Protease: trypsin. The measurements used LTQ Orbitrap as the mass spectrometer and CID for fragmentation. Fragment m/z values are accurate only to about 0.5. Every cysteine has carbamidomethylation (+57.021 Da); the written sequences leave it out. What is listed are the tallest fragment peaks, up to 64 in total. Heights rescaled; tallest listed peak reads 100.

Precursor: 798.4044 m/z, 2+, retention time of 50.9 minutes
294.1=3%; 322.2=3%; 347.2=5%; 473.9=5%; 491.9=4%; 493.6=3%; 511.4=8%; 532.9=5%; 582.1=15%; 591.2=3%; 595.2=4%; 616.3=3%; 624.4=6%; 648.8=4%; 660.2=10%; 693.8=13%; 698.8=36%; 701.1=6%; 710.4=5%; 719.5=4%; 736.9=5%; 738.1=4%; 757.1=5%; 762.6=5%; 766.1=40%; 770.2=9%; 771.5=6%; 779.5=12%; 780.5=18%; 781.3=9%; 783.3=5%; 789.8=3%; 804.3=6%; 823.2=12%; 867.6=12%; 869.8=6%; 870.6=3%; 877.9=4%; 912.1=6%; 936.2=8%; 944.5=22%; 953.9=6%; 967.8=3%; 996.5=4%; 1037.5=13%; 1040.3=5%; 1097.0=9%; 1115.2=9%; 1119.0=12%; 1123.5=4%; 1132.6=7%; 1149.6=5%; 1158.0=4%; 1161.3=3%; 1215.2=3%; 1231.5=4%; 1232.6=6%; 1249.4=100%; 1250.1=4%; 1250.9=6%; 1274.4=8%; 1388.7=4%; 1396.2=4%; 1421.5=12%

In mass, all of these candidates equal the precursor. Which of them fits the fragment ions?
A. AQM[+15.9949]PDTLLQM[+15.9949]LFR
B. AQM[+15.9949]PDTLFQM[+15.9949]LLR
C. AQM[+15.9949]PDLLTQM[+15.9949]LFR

AQM[+15.9949]PDTLLQM[+15.9949]LFR (A). Counting the matched b and y ions gives 15 for A, 10 for B and 12 for C.

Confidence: 0.99
Peaks accounted for:
| m/z | ion |
|---|---|
| 322.2 | y2 |
| 582.1 | y4 |
| 823.2 | y6 |
| 1037.5 | y8 |
| 1249.4 | y10 |
| 698.8 | y11++ |
| 660.2 | b6 |
| 1161.3 | b10 |
| 1274.4 | b11 |
| 1421.5 | b12 |
| 1231.5 | y10-H2O |